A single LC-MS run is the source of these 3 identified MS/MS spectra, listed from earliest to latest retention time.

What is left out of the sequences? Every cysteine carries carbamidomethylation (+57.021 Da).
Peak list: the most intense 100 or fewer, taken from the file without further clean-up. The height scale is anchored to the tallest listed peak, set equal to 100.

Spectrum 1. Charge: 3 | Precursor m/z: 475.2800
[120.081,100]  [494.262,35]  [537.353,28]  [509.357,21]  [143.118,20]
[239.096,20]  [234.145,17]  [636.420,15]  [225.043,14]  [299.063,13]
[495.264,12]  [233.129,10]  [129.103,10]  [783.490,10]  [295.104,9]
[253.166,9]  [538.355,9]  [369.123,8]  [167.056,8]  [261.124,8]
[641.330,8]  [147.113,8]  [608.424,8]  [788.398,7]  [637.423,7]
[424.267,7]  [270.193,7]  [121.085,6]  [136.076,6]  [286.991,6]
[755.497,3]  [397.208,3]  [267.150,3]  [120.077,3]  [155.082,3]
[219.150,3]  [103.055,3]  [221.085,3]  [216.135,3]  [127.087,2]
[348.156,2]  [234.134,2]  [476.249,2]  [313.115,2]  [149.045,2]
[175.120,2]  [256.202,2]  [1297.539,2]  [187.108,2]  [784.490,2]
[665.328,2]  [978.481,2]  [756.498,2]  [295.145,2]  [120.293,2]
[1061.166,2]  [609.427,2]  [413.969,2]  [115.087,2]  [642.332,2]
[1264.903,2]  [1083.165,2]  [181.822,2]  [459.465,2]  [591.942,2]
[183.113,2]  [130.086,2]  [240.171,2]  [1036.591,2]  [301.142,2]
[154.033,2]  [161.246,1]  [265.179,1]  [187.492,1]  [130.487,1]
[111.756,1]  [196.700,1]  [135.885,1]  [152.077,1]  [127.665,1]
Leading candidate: IRPGIVFFPYSK [0.99]
PTMs: none
Formula: C71H106N16O15
Precursor error: +11.1 ppm
Residues the ladder does not order: I1-R2, P3-G4
Marked peaks: 120.08 [immonium F] | 121.09 [immonium F iso1] | 127.09 [b2-NH3++] | 129.10 [y1-H2O] | 130.09 [y1-NH3] | 136.08 [immonium Y] | 147.11 [y1] | 155.08 [int(PG)] | 175.12 [b3-H2O++] | 216.14 [y2-H2O] | 233.13 [int(PY-CO)] | 234.13 [int(PY-CO) iso1] | 234.15 [y2] | 253.17 [b2-NH3] | 261.12 [int(PY)] | 267.15 [int(FF-CO)] | 270.19 [b2] | 295.15 [int(FF)] | 348.16 [int(PYS)] | 397.21 [y3] | 424.27 [b4] | 476.25 [y4-H2O] | 494.26 [y4] | 495.26 [y4 iso1] | 509.36 [a5] | 537.35 [b5] | 538.36 [b5 iso1] | 608.42 [a6] | 609.43 [a6 iso1] | 636.42 [b6] | 637.42 [b6 iso1] | 641.33 [y5] | 642.33 [y5 iso1] | 755.50 [a7] | 756.50 [a7 iso1] | 783.49 [b7] | 784.49 [b7 iso1] | 788.40 [y6]

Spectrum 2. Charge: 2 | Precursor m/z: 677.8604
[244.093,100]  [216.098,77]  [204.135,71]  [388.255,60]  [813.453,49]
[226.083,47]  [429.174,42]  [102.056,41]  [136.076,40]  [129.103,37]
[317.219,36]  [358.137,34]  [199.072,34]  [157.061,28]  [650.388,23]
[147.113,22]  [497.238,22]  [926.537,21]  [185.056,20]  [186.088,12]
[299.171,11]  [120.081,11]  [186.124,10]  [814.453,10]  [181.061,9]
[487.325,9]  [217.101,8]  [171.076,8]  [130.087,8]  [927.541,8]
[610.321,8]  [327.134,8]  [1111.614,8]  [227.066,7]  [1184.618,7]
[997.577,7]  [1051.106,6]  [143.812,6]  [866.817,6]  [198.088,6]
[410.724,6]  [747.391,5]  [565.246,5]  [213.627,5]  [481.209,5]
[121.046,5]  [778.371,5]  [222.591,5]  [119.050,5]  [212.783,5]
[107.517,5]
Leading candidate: NESPLYYVALGK with an M+1 precursor [0.99]
PTMs: none
Formula: C63H96N14O19
Residues the ladder does not order: N1-E2, S3-P4
Marked peaks: 102.06 [immonium E] | 129.10 [y1-H2O] | 130.09 [y1-NH3] | 136.08 [immonium Y] | 147.11 [y1] | 186.12 [y2-H2O] | 204.14 [y2] | 216.10 [a2] | 217.10 [a2 iso1] | 226.08 [b2-H2O] | 227.07 [b2-NH3] | 244.09 [b2] | 317.22 [y3] | 327.13 [int(YY)] | 388.26 [y4] | 487.33 [y5] | 497.24 [int(YYVA)] | 650.39 [y6] | 813.45 [y7] | 814.45 [y7 iso1] | 926.54 [y8] | 927.54 [y8 iso1]

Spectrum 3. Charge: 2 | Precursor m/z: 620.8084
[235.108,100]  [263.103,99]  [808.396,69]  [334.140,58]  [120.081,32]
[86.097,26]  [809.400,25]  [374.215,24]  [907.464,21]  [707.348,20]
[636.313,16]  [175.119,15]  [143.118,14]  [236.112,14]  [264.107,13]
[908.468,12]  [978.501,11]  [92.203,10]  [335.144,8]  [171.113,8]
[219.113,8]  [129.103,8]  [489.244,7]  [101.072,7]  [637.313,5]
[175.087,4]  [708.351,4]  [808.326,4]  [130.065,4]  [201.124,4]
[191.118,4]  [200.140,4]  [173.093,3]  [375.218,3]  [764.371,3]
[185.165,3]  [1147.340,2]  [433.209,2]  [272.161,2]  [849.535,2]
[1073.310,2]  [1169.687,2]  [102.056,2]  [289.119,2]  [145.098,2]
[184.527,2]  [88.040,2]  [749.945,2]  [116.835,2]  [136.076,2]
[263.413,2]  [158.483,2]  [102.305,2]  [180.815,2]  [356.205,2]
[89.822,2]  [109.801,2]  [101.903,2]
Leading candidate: DFAVTAFN[Deamidated]QAR [0.99]
PTMs: deamidation on N8
Formula: C55H81N15O18
Precursor error: +11.2 ppm
Residues the ladder does not order: D1-F2, Q9-A10
Marked peaks: 88.04 [a1] | 101.07 [immonium Q] | 120.08 [immonium F] | 143.12 [int(AV-CO)] | 145.10 [int(TA-CO)] | 171.11 [int(AV)] | 173.09 [int(TA)] | 175.12 [y1] | 191.12 [int(FA-CO)] | 201.12 [int(VT)] | 219.11 [int(FA)] | 235.11 [a2] | 236.11 [a2 iso1] | 263.10 [b2] | 264.11 [b2 iso1] | 272.16 [int(AVT)] | 334.14 [b3] | 335.14 [b3 iso1] | 356.21 [y3-H2O] | 374.22 [y3] | 375.22 [y3 iso1] | 433.21 [b4] | 489.24 [y4] | 636.31 [y5] | 637.31 [y5 iso1] | 707.35 [y6] | 708.35 [y6 iso1] | 808.40 [y7] | 809.40 [y7 iso1] | 907.46 [y8] | 908.47 [y8 iso1] | 978.50 [y9]

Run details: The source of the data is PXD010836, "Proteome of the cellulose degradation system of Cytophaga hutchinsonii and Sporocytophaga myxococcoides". Species in the dataset: Cytophaga hutchinsonii and Sporocytophaga myxococcoides. Sample details: strain: DSM11118; extract: inner membrane fraction; medium: McBride minimal medium. The protease here was trypsin. Acquisition: HCD on Q Exactive.